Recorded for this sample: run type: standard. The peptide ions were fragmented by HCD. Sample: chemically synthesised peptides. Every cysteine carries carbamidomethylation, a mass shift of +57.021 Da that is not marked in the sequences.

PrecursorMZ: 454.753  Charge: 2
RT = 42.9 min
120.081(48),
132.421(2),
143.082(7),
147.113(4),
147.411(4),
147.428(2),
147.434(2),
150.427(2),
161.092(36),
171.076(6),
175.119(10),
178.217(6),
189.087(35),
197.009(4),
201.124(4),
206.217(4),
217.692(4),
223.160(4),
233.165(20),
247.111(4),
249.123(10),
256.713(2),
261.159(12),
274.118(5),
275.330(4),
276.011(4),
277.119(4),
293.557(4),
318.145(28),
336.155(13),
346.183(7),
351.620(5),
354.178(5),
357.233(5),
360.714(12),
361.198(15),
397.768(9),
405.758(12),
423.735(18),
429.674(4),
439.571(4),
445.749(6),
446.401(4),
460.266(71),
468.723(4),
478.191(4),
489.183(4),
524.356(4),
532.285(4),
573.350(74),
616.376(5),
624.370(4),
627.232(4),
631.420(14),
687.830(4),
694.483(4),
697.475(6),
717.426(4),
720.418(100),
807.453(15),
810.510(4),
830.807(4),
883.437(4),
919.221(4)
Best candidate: TSFIVWR, probability 99%
Mods: none
Elemental formula: C44H65N11O10
Calculated mass: 907.4916 Da
Bond coverage: 6 of 6
Observed mass: 907.491 Da
Order not fixed by the main ion series: none
What each peak is: 120.081 (F immonium), 161.092 (a2), 171.076 (b2-18), 175.119 (y1), 189.087 (b2), 233.165 (internal FI-28), 261.159 (internal FI), 318.145 (b3-18), 336.155 (b3), 360.714 (y5^2+), 361.198 (y2), 445.749 (prec-18^2+), 460.266 (y3), 573.350 (y4), 720.418 (y5), 807.453 (y6)